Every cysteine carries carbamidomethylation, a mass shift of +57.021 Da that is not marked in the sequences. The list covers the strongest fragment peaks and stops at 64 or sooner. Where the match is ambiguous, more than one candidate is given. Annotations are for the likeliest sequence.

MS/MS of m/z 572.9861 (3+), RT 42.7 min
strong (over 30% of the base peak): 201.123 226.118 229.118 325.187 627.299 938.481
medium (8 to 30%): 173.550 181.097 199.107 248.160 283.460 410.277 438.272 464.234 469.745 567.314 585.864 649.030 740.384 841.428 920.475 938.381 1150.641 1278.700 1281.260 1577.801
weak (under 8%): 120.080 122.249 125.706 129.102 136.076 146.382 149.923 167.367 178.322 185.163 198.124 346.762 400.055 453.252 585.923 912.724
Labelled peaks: 248.160 y2; 464.234 y4; 627.299 y5; 740.384 y6; 841.428 y7; 938.481 y8; 469.745 y8^2+; 1150.641 y10; 1278.700 y11; 229.118 b2; 567.314 b5; 129.102 y1-H2O; 920.475 y8-H2O; 201.123 a2; 181.097 int. PT-H2O; 198.124 int. PQ-CO; 199.107 int. PT; 226.118 int. PQ; 325.187 int. PQV; 438.272 int. LPQV; 136.076 imm Y
Proposed sequence: DLLPQVLPTIYSETK (prob. 99%)
Modifications: none
Precursor error: +1.1 ppm
Cleavages seen: 9 of 14
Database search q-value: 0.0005
Neutral mass: 1715.936 Da
Residues the ladder does not order: D1-L2, L3-P4, V6-L7, S12-E13, T14-K15

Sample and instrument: Digestion: trypsin. What were the spectra measured on? Orbitrap Fusion.